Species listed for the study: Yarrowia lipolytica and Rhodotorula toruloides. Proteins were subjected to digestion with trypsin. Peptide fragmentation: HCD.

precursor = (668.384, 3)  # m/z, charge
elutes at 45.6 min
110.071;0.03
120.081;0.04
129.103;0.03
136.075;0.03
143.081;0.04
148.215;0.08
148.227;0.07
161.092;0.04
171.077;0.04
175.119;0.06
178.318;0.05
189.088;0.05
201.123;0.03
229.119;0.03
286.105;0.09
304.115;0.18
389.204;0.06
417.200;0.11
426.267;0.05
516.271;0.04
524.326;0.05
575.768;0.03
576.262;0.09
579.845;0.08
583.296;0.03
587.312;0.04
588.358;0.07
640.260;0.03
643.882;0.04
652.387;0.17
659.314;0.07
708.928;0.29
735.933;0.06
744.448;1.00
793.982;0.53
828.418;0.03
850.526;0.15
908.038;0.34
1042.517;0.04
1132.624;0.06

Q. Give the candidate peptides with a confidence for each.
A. STDLVALQQPVPTKPPRR
Confidence in the match: very strong
Runners-up: none

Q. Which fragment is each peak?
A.
161.092  a(2)
171.077  b(2)-H2O
175.119  y(1)
189.088  b(2)
201.123  int DL-CO
229.119  int DL
286.105  b(3)-H2O
304.115  b(3)
389.204  a(4)
417.200  b(4)
426.267  y(7)²⁺
516.271  b(5)
524.326  y(9)²⁺
579.845  y(10)-NH3²⁺
587.312  b(6)
588.358  y(10)²⁺
652.387  y(11)²⁺
708.928  y(12)²⁺
735.933  y(13)-NH3²⁺
744.448  y(13)²⁺
793.982  y(14)²⁺
850.526  y(15)²⁺
908.038  y(16)²⁺

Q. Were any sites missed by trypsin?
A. The sequence shows 1: after R17.

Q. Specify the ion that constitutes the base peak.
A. m/z 744.448 corresponds to y(13)²⁺, i.e. the last 13 residues (ALQQPVPTKPPRR), charge 2+.